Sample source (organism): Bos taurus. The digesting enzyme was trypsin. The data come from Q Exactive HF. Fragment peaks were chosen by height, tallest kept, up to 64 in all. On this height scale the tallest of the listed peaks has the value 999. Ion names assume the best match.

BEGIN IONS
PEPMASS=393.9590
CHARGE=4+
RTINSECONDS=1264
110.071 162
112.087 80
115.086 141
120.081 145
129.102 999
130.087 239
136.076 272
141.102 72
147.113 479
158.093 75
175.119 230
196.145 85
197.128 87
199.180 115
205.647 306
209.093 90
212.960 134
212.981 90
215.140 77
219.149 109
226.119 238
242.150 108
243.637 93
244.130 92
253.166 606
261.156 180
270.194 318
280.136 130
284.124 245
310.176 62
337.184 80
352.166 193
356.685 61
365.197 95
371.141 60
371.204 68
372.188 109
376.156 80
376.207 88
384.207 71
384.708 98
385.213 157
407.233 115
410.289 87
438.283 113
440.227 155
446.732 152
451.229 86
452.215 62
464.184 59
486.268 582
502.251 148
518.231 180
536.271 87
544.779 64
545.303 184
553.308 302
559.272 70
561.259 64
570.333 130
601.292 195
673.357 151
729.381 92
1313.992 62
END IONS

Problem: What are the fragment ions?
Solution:
147.113 → y1 +K
261.156 → y2 +N
486.268 → y4 +PQ
243.637 → y4(2+)
601.292 → y5 +D
729.381 → y6 +K
365.197 → y6(2+)
446.732 → y7(2+) +Y
270.194 → b2 +IR
438.283 → b4 +PA
553.308 → b5 +D
129.102 → y1-18
130.087 → y1-17
244.130 → y2-17
371.204 → y3-18
372.188 → y3-17
356.685 → y6-17(2+)
502.251 → y8-17(2+)
559.272 → y9-18(2+)
253.166 → b2-17
175.119 → b3-18(2+)
410.289 → a4
226.119 → internal-PQ
284.124 → internal-PAD
440.227 → internal-RPAD
112.087 → imm R-17
136.076 → imm Y

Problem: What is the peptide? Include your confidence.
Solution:
1) IRPADQYKDPQNK (0.99)